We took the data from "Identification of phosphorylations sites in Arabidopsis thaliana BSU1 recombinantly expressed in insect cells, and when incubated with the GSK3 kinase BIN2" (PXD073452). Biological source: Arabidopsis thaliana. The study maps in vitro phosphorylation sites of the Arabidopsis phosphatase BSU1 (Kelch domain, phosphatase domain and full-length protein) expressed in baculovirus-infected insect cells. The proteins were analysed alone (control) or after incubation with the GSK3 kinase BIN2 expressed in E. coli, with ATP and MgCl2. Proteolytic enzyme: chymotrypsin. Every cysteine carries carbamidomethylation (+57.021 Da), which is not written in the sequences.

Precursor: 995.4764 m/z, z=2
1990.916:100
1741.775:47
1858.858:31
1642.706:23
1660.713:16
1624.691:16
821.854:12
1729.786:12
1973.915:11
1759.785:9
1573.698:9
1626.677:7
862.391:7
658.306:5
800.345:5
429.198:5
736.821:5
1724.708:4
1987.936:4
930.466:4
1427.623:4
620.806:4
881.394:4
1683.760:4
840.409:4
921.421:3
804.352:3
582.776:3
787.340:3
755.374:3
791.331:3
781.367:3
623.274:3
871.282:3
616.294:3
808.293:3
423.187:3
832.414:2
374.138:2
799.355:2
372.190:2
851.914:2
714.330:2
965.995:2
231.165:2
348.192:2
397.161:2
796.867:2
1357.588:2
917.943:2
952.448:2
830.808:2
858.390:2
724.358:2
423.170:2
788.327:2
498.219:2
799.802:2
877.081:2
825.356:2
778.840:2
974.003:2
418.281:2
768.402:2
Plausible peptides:
#1 DAELSQM[Oxidation]QTHISDTSVVL: 90%
Modifications: oxidation on M7
Precursor error: +1.1 ppm
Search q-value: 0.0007
Precursor neutral mass: 1988.938 Da
Peak labels:
1990.916:100 ?
1741.775:47 b16-H2O
1858.858:31 b17
1642.706:23 b15-H2O
1660.713:16 b15
1624.691:16 ?
821.854:12 b15-H2O++
1729.786:12 ?
1973.915:11 ?
1759.785:9 b16
1573.698:9 b14
1626.677:7 ?
862.391:7 ?
658.306:5 ?
800.345:5 ?
429.198:5 b4
736.821:5 b13++
1724.708:4 ?
1987.936:4 ?
930.466:4 ?
1427.623:4 ?
620.806:4 ?
881.394:4 ?
1683.760:4 ?
840.409:4 ?
921.421:3 b17-NH3++
804.352:3 ?
582.776:3 ?
787.340:3 b14++
755.374:3 ?
791.331:3 b7
781.367:3 y14++
623.274:3 ?
871.282:3 ?
616.294:3 ?
808.293:3 ?
423.187:3 ?
832.414:2 ?
374.138:2 ?
799.355:2 ?
372.190:2 ?
851.914:2 ?
714.330:2 ?
965.995:2 ?
231.165:2 ?
348.192:2 ?
397.161:2 ?
796.867:2 ?
1357.588:2 b12
917.943:2 ?
952.448:2 ?
830.808:2 ?
858.390:2 ?
724.358:2 ?
423.170:2 ?
788.327:2 ?
498.219:2 b5-H2O
799.802:2 ?
877.081:2 ?
825.356:2 ?
778.840:2 b14-NH3++
974.003:2 ?
418.281:2 ?
768.402:2 ?